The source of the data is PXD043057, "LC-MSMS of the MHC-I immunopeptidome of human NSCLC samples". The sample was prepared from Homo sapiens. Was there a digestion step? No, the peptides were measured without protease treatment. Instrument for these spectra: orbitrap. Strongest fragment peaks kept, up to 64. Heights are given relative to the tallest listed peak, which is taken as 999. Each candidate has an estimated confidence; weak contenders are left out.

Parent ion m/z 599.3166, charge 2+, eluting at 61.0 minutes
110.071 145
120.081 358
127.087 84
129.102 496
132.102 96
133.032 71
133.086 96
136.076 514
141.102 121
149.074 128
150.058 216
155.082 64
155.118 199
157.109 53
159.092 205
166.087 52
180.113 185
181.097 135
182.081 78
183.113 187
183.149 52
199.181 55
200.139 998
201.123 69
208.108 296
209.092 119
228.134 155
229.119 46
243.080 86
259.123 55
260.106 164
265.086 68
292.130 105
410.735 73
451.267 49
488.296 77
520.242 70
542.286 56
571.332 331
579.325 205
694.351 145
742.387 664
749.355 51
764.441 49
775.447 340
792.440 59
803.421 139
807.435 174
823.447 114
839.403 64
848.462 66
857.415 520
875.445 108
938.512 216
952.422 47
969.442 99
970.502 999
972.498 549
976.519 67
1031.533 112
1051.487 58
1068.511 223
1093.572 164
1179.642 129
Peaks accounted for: y1 = 182.081 | y3 = 451.267 | y4 = 579.325 | y5 = 742.387 | y6 = 857.415 | y7 = 970.502 | b2 = 228.134 | y6-18 = 839.403 | a2 = 200.139 | internal-LDYQ = 520.242 | Y immonium = 136.076
Possible sequences:
1. NILDYQLRY (firm)
Mods: none; Monoisotopic mass: 1196.6190 Da; Precursor error: -0.3 ppm; Share of listed intensity explained: 37%; Cleavages seen: 6 of 8; Source protein: Ephrin type-B receptor 6 (EPHB6, O15197); Residues: 517-525; Organism: Homo sapiens; Observed mass: 1196.619 Da
Likely co-fragmented peptide: KVMRWFQAM [z=2] - y1 = 150.058 | b6 = 848.462 | y7 = 969.442 | b7 = 976.519 | y8 = 1068.511